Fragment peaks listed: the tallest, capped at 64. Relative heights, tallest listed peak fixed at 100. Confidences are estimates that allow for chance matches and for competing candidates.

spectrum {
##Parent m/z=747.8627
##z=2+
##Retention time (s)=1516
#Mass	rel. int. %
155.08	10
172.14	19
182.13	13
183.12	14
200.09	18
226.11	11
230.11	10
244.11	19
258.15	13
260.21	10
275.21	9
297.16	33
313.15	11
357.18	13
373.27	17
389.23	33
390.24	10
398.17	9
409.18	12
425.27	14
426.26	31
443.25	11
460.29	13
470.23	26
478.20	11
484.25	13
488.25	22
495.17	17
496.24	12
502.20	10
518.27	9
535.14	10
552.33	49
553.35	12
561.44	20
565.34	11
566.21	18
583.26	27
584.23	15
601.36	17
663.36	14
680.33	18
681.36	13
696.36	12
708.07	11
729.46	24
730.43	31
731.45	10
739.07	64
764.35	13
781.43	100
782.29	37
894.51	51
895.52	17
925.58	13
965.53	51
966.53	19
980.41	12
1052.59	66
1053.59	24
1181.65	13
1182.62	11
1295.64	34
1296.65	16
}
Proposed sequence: QANESAITQYNQK
Chance of being right: 0.99
Other contenders: none in contention
Modified residues: none; Chemical formula: C62H99N19O24; Monoisotopic mass: 1493.7110 Da; Mass error: -0.1 ppm; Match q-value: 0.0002
Ions assigned:
m/z 172.14: a2
m/z 182.13: b2-H2O
m/z 183.12: b2-NH3
m/z 200.09: b2
m/z 258.15: y2-NH3
m/z 275.21: y2
m/z 297.16: b3-NH3
m/z 389.23: y3
m/z 390.24: y3 isotope
m/z 425.27: b4-H2O
m/z 426.26: b4-NH3
m/z 443.25: b4
m/z 502.20: a5
m/z 552.33: y4
m/z 553.35: y4 isotope
m/z 583.26: b6-H2O
m/z 601.36: b6
m/z 663.36: y5-NH3
m/z 680.33: y5
m/z 696.36: b7-H2O
m/z 739.07: prec-H2O++
m/z 764.35: y6-NH3
m/z 781.43: y6
m/z 782.29: y6 isotope
m/z 894.51: y7
m/z 895.52: y7 isotope
m/z 965.53: y8
m/z 966.53: y8 isotope
m/z 1052.59: y9
m/z 1053.59: y9 isotope
m/z 1181.65: y10
m/z 1182.62: y10 isotope
m/z 1295.64: y11
m/z 1296.65: y11 isotope

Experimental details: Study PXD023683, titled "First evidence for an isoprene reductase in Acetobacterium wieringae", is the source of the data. Sample details: organism: enrichment culture (Acetobacterium wieringae and Comamonas sp.); material: cells; medium: H2/bicarbonate minimal medium; treatment: no isoprene; time: 10 days. Protease for the digest: trypsin. These are HCD spectra acquired on Orbitrap Fusion Lumos. Expect fragment mass errors of up to 0.5 m/z.